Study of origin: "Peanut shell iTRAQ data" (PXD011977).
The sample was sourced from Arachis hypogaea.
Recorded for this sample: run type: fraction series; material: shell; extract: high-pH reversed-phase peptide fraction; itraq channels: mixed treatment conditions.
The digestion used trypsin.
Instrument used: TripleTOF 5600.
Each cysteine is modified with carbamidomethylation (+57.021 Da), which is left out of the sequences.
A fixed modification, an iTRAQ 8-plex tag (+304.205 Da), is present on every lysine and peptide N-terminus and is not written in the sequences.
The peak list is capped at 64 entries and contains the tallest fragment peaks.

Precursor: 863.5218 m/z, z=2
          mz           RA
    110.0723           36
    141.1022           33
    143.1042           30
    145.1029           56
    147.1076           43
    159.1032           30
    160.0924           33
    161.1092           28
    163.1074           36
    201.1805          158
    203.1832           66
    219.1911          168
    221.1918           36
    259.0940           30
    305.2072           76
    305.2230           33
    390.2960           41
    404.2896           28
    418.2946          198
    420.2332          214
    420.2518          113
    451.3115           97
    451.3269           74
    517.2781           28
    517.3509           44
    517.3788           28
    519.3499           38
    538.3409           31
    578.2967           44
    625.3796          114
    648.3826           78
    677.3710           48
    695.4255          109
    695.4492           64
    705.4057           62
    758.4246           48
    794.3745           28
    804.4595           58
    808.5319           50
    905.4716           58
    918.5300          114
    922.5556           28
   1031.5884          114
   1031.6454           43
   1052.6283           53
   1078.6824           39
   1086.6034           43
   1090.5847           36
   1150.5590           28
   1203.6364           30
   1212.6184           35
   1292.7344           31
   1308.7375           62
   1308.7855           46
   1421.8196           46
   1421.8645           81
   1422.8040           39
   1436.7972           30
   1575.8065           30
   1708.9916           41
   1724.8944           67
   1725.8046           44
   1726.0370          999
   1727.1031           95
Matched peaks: y1 +K at 451.31, y3 +PF at 695.45, y4 +L at 808.53, y5 +N at 922.56, y9 at 1308.74, b1 +I at 418.29, b2 +T at 519.35, b3 +E at 648.38, b4 +G at 705.41, b5 +V at 804.46, b6 +N at 918.53, b7 +L at 1031.59, a1 at 390.30, parent at 1726.04
Proposed peptide: ITEGVNLPFK
Estimated confidence: 99%
PTMs: only the fixed ones
Theoretical neutral mass: 1725.0286 Da
Precursor mass error: +0.2 ppm
Cleavages seen: 8 of 9
Species: Arachis hypogaea
Measured neutral mass: 1725.029 Da
Order not fixed by the main ion series: P8-F9